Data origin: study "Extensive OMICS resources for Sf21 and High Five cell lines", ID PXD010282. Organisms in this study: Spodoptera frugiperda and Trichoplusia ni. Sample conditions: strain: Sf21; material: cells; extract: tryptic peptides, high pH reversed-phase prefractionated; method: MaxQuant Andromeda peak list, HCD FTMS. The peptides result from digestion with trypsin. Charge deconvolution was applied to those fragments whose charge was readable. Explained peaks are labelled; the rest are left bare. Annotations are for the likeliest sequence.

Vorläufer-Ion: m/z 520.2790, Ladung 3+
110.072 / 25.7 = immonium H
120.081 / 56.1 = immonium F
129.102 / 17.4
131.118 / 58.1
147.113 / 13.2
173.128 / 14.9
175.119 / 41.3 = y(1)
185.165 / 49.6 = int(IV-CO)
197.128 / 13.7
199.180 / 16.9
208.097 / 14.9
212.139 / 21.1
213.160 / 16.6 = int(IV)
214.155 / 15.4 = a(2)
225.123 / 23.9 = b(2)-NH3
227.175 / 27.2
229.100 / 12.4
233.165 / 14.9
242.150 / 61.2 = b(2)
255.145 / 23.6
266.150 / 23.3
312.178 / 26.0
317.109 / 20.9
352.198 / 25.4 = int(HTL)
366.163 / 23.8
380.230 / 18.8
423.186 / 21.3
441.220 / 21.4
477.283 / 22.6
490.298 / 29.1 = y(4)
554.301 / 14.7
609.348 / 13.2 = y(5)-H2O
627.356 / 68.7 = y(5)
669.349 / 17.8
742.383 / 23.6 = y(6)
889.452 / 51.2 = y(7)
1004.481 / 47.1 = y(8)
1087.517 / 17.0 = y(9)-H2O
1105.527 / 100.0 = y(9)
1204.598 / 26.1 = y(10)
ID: LQIVTDFDHTLTR
Match confidence: confident
Alternative assignments: nothing close
PTMs: none; Molecular formula: C69H111N19O22; Calculated monoisotopic mass: 1557.8151 Da; Precursor mass error: +0.0 ppm; Order not fixed by the main ion series: L1-Q2, T10-T12